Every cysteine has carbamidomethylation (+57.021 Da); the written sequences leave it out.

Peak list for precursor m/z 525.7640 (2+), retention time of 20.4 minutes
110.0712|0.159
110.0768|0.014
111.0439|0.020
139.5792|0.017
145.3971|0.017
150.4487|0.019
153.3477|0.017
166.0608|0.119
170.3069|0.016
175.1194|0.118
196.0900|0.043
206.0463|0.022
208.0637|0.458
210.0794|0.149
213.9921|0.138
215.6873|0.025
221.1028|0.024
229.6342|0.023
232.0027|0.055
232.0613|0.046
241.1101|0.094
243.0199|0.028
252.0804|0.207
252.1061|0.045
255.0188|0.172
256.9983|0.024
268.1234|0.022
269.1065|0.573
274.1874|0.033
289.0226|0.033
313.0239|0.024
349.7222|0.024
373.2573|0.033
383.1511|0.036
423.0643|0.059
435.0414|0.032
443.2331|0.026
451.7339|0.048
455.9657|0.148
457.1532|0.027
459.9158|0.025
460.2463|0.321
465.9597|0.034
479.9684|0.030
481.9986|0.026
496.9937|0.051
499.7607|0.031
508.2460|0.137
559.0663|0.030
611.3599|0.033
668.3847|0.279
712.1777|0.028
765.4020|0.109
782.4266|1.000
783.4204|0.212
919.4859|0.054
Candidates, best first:
  MHNGTHVVR (confidence 90%)
Modifications: none | Elemental formula: C43H71N17O12S | Theoretical neutral mass: 1049.5189 Da | Backbone bonds with an ion: 7 of 8 | Protein match: Signal-transducing adaptor protein 2 (STAP2, Q9UGK3) | Location: 194-202 | Organism: Homo sapiens | Neutral mass: 1049.513 Da
What each peak is:
  110.07 H immonium
  175.12 y1+
  241.11 a2+
  269.11 b2+
  274.19 y2+
  373.26 y3+
  383.15 b3+
  451.73 y8-NH3++
  460.25 y8++
  611.36 y5+
  668.38 y6+
  765.40 y7-NH3+
  782.43 y7+
  919.49 y8+

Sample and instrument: Source species: Homo sapiens. Fragmentation technique: HCD.